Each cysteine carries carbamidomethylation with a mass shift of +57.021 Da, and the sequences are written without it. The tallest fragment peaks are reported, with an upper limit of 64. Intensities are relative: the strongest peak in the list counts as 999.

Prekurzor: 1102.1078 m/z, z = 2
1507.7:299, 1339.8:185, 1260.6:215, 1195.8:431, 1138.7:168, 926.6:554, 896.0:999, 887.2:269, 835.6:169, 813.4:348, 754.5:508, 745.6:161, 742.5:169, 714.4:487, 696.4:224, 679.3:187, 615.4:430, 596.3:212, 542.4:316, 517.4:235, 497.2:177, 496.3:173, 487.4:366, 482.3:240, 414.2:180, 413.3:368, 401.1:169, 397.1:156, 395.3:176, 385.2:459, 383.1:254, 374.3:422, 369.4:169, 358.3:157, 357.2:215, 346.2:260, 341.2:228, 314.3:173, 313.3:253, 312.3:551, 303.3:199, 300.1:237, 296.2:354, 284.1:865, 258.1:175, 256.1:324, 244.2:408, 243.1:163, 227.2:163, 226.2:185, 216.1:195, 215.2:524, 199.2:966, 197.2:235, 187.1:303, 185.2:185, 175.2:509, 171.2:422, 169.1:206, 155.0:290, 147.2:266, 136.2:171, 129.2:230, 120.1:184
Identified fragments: a(2) at 171.2, y(1) at 175.2, b(2) at 199.2, a(3) at 284.1, y(2) at 303.3, b(3) at 312.3, y(3)-NH3 at 357.2, y(3) at 374.3, b(4)-H2O at 395.3, b(4) at 413.3, a(5) at 482.3, y(4) at 487.4, y(5) at 615.4, b(7) at 696.4, y(6) at 714.4, y(15) 2+ at 754.5, y(7) at 813.4, y(18)-H2O 2+ at 887.2, y(18) 2+ at 896.0, y(8) at 926.6, y(10) at 1138.7, y(11) at 1195.8, y(13) at 1339.8
Candidate sequences:
* VVITPGEPAGSGPDLVVQLAQR [near certain]
Calculated monoisotopic mass: 2202.2008 Da
Mass error: +0.1 ppm
Bond coverage: 15 of 21
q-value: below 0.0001

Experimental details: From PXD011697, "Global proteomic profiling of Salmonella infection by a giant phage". Protease used: trypsin. Instrument of acquisition: Orbitrap Fusion Lumos. Fragment m/z values are accurate only to about 0.5.